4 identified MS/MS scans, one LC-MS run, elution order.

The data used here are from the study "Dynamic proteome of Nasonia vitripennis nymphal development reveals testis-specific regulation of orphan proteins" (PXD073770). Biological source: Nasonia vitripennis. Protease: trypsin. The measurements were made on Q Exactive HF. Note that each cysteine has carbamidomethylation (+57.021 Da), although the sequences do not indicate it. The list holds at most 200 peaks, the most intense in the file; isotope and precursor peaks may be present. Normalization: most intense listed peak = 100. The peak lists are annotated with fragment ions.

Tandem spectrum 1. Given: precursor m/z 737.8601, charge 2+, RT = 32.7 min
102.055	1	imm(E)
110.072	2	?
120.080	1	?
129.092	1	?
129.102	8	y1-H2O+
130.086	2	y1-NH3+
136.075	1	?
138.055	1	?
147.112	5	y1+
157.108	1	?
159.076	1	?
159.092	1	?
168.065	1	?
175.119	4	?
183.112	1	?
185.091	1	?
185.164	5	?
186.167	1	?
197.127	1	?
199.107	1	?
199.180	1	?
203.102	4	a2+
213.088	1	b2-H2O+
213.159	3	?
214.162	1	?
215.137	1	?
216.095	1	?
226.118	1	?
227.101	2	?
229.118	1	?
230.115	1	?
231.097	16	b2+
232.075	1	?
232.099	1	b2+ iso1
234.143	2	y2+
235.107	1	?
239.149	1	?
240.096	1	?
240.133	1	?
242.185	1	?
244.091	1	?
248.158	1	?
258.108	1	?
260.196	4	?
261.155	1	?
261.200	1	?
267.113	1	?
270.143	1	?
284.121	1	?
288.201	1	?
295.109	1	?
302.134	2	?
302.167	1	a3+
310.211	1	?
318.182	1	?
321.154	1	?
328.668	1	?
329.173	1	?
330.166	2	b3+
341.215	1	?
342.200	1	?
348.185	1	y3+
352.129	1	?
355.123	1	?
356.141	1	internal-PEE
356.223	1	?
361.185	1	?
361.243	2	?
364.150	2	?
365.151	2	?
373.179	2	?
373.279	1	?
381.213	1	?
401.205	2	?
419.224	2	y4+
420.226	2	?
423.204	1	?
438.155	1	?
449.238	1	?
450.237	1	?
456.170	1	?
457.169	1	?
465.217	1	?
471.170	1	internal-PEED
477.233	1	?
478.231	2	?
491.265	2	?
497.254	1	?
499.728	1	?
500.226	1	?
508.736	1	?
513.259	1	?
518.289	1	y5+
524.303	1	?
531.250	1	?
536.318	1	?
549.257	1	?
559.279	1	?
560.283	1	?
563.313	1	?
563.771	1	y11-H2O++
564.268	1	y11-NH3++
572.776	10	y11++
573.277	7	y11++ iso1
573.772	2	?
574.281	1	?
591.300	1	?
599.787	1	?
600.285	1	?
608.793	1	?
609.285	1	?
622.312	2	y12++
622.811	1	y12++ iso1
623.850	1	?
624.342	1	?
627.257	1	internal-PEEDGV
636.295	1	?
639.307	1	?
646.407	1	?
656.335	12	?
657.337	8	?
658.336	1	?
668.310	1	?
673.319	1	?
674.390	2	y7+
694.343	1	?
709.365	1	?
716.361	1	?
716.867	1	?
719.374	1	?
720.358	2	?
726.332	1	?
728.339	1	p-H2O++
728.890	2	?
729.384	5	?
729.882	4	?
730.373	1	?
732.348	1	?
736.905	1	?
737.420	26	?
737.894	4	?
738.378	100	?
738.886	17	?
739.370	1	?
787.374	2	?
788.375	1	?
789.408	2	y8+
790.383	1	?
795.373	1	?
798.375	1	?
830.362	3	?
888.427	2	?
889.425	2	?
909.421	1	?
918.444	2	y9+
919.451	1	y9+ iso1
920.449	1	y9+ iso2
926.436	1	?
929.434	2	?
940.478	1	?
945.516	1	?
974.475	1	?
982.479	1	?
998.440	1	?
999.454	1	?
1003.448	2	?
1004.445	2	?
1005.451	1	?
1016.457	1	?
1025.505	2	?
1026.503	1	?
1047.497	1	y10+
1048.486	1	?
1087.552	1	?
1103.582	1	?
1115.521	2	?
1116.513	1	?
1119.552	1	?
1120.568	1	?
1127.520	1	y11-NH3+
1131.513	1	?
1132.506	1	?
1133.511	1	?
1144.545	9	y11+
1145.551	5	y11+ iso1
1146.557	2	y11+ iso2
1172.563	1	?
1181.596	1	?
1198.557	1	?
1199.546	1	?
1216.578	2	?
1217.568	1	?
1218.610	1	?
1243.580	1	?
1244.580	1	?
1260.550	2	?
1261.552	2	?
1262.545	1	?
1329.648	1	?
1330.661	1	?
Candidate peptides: {"TEVPEEDGVVANSK picked at isotope +1": "secure"}
PTMs: none | Residues the ladder does not order: T1-E2, G8-V9

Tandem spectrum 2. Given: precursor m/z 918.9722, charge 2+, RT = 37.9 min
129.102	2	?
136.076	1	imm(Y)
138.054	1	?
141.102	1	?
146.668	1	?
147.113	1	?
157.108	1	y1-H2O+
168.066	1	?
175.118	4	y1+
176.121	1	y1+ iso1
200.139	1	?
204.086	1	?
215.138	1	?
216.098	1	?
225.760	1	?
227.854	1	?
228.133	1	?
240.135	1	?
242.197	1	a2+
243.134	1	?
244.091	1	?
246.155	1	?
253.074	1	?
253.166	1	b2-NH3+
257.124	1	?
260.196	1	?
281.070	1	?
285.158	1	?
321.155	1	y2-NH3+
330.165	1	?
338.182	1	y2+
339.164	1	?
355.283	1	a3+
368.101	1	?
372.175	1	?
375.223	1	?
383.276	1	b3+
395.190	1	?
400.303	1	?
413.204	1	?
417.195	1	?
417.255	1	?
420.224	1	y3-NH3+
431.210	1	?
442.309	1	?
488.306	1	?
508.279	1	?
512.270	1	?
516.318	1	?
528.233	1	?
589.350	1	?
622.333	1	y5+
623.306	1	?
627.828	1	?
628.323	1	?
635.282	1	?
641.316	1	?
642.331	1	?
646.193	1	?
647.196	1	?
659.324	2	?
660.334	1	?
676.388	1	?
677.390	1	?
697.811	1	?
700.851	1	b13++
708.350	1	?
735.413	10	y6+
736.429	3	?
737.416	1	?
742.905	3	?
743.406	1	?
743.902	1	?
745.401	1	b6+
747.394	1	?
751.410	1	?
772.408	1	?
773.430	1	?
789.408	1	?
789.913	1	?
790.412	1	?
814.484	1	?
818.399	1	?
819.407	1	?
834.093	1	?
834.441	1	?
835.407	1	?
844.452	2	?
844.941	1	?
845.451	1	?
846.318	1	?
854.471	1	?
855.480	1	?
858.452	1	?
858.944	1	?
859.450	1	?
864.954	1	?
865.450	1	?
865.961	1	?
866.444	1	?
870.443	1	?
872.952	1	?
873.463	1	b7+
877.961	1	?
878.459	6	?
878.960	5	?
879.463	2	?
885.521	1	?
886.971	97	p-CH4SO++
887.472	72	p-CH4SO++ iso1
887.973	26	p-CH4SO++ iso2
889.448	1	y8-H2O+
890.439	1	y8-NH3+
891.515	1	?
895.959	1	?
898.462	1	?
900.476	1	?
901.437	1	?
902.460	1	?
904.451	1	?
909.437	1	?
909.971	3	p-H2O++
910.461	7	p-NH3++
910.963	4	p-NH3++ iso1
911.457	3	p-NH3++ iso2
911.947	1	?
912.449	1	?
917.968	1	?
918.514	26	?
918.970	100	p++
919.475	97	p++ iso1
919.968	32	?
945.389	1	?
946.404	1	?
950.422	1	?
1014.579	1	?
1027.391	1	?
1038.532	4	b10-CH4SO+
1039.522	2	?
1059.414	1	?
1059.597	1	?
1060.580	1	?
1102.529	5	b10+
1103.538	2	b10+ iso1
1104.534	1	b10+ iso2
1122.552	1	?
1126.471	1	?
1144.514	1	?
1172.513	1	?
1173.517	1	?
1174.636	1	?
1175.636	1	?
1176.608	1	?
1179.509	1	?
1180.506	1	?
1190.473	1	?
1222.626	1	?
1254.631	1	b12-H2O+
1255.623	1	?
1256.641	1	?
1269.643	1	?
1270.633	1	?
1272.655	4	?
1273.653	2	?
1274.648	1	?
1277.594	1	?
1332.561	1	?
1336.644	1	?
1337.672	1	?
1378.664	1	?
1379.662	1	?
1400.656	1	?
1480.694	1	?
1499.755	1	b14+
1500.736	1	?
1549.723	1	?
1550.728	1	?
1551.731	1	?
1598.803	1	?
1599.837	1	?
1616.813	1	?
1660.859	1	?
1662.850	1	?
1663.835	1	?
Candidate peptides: {"RIISM[Oxidation]QQGGDLGQVYR": "probable"}
PTMs: oxidation on M5 | Residues the ladder does not order: R1-I3, S4-Q6, G8-D10, G12-Q13

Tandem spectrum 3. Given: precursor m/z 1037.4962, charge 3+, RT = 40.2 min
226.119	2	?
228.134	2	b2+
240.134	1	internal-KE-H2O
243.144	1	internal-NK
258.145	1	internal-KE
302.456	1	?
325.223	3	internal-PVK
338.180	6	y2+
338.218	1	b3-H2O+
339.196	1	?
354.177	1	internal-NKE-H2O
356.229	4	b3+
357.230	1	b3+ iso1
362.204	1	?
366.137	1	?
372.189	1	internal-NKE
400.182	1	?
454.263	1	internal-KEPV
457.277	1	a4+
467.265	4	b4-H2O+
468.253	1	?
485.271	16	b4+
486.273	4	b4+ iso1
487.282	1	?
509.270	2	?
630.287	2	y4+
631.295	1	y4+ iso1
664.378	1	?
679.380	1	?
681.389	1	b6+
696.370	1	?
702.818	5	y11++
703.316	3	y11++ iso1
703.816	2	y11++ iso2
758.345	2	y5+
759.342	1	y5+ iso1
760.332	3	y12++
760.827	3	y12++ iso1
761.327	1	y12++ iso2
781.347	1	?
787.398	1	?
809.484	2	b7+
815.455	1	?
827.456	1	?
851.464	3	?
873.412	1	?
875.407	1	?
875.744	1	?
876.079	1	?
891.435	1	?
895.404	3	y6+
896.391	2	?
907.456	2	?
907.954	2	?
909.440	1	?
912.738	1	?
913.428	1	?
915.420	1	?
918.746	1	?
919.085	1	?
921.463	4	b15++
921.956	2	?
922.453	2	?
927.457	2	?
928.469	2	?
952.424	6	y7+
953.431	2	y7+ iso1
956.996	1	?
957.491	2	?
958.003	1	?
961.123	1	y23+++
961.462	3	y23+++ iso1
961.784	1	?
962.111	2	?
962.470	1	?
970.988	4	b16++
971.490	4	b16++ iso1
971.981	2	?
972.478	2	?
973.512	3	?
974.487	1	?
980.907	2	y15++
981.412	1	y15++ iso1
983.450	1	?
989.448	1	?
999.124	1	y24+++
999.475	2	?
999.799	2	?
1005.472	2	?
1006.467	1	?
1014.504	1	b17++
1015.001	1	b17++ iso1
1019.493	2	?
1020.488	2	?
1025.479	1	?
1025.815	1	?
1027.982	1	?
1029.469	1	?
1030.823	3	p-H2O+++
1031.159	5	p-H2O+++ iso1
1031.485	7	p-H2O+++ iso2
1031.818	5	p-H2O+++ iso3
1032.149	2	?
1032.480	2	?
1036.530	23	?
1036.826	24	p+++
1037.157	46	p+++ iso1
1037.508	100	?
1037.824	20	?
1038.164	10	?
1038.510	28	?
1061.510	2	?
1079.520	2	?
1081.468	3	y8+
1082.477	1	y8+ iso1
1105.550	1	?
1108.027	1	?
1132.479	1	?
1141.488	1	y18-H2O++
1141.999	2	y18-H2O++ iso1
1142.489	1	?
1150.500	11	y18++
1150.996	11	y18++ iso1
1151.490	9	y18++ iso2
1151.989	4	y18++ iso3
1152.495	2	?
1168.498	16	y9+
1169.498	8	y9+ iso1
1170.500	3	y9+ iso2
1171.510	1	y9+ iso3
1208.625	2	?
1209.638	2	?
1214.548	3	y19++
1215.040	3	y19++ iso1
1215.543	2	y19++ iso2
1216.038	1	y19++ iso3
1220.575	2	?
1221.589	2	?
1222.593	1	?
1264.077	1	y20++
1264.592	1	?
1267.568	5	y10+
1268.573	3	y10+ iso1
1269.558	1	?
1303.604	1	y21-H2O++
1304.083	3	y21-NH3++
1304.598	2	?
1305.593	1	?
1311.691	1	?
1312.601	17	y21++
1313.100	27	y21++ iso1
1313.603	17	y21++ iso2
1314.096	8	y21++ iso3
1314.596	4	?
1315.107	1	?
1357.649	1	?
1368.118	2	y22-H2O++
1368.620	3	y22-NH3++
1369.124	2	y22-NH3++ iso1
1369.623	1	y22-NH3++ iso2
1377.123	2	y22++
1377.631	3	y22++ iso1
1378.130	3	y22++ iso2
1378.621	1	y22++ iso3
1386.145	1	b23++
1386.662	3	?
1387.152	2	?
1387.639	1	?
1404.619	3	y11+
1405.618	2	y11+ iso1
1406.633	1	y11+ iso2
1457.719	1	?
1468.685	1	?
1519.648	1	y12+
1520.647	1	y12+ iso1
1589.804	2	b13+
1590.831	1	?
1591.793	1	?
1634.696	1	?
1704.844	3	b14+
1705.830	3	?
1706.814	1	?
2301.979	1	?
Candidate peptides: {"LNKEPVKPIEYYDDHVSEGHQYEYR picked at isotope +2": "secure"}
PTMs: none | Residues the ladder does not order: P8-E10, Y11-D13, Y22-E23, Y24-R25

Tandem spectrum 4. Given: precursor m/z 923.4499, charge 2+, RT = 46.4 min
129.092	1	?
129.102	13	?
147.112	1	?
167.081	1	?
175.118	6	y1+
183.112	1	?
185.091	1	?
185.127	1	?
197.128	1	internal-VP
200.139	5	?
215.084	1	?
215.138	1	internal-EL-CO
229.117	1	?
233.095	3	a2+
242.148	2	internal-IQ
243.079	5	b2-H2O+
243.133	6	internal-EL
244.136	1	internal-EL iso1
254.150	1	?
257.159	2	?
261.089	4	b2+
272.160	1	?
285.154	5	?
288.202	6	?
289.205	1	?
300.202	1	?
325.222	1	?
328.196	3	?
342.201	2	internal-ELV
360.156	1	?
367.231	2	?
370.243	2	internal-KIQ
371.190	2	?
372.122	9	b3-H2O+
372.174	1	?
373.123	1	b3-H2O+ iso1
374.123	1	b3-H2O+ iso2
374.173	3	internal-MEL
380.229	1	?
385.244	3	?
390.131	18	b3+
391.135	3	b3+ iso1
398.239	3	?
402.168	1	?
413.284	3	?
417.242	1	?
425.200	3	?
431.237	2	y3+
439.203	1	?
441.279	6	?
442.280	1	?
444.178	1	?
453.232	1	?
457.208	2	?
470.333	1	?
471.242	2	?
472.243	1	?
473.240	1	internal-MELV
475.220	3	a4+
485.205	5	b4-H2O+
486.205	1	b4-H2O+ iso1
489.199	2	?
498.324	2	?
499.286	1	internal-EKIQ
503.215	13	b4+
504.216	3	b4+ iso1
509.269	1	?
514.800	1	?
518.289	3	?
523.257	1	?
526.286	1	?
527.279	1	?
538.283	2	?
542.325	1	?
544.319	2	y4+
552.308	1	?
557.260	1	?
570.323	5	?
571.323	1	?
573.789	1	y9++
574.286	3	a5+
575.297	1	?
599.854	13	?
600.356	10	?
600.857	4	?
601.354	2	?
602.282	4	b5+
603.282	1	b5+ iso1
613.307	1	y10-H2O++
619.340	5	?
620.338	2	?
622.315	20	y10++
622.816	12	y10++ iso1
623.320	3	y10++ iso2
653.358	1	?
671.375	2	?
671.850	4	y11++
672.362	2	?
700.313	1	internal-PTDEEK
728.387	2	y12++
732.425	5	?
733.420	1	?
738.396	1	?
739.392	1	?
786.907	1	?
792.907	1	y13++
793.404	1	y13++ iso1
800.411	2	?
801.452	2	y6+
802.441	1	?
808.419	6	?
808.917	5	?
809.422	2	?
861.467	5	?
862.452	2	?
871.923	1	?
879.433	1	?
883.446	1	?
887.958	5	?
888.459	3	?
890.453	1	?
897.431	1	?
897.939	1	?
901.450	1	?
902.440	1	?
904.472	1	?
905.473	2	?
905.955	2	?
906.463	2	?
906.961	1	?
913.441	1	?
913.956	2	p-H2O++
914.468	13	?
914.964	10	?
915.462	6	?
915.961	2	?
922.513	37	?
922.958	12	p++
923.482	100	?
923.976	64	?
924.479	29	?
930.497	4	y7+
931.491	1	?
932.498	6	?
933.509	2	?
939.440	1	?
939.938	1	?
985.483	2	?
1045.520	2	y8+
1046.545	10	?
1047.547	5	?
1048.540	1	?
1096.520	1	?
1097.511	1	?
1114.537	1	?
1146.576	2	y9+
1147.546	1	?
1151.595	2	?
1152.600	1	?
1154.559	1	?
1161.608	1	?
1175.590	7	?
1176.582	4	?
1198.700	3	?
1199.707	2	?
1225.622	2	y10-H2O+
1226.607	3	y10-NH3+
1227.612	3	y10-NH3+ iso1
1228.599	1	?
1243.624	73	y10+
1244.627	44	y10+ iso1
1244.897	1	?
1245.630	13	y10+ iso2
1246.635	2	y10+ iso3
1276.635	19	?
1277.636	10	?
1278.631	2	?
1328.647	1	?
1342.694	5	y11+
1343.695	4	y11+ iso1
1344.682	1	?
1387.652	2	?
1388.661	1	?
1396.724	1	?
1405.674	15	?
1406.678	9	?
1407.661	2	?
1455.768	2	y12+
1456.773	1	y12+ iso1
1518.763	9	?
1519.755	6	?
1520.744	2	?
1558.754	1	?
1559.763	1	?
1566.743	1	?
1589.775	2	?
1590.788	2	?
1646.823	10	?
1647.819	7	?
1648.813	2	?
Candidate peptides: {"EMELVPTDEEKIQQR picked at isotope +1": "probable"}
PTMs: none | Residues the ladder does not order: E1-M2, E10-K11